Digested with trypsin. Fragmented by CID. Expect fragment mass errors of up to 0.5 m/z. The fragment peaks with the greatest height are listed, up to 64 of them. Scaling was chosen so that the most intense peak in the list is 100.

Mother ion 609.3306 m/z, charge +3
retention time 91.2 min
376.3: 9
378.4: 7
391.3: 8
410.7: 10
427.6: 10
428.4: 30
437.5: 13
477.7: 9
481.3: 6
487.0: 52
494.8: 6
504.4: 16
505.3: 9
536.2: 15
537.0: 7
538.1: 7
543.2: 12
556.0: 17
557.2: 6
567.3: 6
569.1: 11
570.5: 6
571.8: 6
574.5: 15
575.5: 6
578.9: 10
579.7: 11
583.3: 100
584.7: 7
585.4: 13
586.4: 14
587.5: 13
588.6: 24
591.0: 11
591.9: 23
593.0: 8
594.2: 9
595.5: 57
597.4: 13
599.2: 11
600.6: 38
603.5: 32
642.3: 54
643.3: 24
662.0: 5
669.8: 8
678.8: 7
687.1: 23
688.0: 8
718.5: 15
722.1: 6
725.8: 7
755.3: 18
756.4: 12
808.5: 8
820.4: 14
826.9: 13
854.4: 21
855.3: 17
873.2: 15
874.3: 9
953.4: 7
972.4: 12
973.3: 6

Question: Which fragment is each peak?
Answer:
378.4	y6++
391.3	y3
427.6	y7++
487.0	b7++
536.2	b8++
567.3	y4-H2O
570.5	y9++
585.4	y4
586.4	b4
603.5	precursor-H2O+++
642.3	y5
643.3	y5 13C
718.5	b11++
755.3	y6
854.4	y7
873.2	b6
874.3	b6 13C
953.4	y8
972.4	b7
973.3	b7 13C

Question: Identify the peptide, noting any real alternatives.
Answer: (+229.16)-DLGATWVVLGH(+57.02)SER
How sure: 90%
Also possible: none close

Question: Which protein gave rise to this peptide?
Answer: Triosephosphate isomerase (Tpi1, P17751), residues 86 to 99.